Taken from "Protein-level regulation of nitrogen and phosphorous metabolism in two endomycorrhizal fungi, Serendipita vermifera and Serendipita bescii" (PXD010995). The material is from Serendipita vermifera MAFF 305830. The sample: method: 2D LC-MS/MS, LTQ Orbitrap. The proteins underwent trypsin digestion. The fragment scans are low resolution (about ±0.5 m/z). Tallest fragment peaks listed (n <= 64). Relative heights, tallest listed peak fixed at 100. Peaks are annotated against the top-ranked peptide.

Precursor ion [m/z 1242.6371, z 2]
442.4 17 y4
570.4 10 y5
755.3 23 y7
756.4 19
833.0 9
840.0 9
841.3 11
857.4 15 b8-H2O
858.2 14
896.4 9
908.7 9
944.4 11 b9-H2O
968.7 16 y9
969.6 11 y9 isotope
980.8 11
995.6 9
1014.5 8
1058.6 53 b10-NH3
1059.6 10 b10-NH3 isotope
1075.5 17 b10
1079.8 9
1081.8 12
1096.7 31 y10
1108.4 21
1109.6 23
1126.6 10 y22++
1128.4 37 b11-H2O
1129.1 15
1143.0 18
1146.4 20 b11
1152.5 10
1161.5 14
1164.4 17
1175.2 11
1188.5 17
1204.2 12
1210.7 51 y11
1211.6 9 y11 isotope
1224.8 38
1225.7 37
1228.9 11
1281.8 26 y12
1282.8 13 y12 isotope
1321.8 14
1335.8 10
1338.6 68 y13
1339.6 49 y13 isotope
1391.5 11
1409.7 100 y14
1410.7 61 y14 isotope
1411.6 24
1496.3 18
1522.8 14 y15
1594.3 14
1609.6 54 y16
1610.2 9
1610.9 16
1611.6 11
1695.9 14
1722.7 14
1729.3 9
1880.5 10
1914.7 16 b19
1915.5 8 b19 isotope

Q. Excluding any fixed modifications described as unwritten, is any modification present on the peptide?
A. No, there is none to report.

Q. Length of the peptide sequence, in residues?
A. 24 amino acid residues.

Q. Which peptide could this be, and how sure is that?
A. MTEGQNTLSIAGANQNVNAQPVVK (confidence 0.99)

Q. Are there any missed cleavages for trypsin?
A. No.

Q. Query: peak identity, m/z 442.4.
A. m/z: 442.4 | Ion: y4 | Description: the last 4 residues (PVVK), charge 1+

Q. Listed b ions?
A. b10, b11 and b19.